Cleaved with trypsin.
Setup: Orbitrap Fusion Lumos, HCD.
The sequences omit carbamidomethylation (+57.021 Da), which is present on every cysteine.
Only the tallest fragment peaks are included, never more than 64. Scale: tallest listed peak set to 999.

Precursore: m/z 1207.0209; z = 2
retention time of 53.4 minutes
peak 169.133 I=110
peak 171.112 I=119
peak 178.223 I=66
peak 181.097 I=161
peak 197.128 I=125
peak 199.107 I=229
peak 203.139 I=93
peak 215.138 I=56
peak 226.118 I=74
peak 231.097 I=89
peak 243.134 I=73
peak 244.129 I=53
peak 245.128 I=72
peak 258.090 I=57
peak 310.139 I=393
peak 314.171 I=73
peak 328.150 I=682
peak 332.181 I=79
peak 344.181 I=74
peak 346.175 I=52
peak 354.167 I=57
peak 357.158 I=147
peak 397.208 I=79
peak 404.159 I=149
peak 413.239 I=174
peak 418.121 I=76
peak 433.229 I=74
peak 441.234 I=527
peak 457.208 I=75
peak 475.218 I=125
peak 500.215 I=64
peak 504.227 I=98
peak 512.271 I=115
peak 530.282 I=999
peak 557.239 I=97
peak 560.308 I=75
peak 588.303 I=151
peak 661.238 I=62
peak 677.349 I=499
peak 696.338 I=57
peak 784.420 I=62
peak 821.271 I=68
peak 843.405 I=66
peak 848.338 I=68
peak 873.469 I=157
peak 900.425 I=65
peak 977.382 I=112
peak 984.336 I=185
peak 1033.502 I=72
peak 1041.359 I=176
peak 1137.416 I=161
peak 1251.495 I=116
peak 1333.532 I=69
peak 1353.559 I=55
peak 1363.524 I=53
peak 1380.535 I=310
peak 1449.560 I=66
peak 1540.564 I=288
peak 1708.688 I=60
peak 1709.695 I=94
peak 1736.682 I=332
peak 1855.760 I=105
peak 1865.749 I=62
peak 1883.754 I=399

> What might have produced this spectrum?
#1 DKCPCCYGPLECPVFPTELA 0.99

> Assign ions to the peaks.
530.282 y5, 328.150 int. PTE, 441.234 int. PTEL, 677.349 y6, 1883.754 b15, 310.139 int. PTE-H2O, 1736.682 b14, 1380.535 b11, 1540.564 b12, 199.107 int. PT, 984.336 b7, 1041.359 b8, 181.097 int. PT-H2O, 873.469 y8, 404.159 b3, 357.158 int. CPV, 197.128 int. PV, 475.218 int. FPTE, 171.112 int. PT-CO, 1251.495 b10, 512.271 y5-H2O, 169.133 int. PV-CO, 1855.760 a15, 504.227 int. CPVF, 1709.695 a14 isotope, 203.139 y2, 231.097 int. TE, 332.181 y3, 397.208 int. GPLE, 418.121 int. CPC, 433.229 y4, 226.118 b2-H2O, 344.181 int. TEL, 243.134 int. LE, 314.171 y3-H2O, 245.128 int. FP, 1033.502 y9, 821.271 b6, 500.215 int. PLEC, 1865.749 b15-H2O, 661.238 b5, 1708.688 a14, 258.090 int. CP, 696.338 int. PLECPV, 215.138 int. LE-CO, 244.129 b2, 346.175 int. FPT

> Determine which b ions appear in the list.
b2, b3, b5, b6, b7, b8, b10, b11, b12, b14 and b15.

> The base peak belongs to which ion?
m/z 530.282 is labelled y5, which refers to the last 5 residues (PTELA), charge 1+.

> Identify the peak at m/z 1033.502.
The peak at m/z 1033.502 is the ion y9, which here means the last 9 residues (CPVFPTELA), charge 1+.